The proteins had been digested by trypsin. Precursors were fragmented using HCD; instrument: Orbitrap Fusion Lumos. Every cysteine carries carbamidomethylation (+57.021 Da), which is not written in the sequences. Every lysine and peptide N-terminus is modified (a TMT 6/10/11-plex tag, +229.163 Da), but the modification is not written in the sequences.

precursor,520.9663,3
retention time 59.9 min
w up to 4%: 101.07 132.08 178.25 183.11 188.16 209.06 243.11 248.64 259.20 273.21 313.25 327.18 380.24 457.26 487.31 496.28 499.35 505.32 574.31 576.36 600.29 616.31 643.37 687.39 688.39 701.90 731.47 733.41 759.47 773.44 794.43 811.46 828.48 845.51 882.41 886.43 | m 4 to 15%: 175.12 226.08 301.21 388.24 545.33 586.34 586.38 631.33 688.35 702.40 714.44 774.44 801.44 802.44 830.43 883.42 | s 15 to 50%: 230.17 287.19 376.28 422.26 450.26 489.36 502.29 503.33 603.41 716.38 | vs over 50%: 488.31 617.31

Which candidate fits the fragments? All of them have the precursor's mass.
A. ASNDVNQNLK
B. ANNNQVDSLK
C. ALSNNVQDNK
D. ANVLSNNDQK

A, that is, ASNDVNQNLK. b and y ions that find a matching peak: 11 for A, 3 for B, 5 for C and 5 for D.

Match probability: 99%
Assigned peaks: imm. Q (101.07), tag ion (230.17), int(NQ) (243.11), a1 (273.21), b1 (301.21), y1 (376.28), b2 (388.24), y2 (489.36), b3 (502.29), y3-NH3 (586.38), b4-NH3 (600.29), y3 (603.41), b4 (617.31), a5 (688.39), y4-NH3 (714.44), b5 (716.38), y4 (731.47), a6 (802.44), y5-NH3 (828.48), b6 (830.43), y5 (845.51)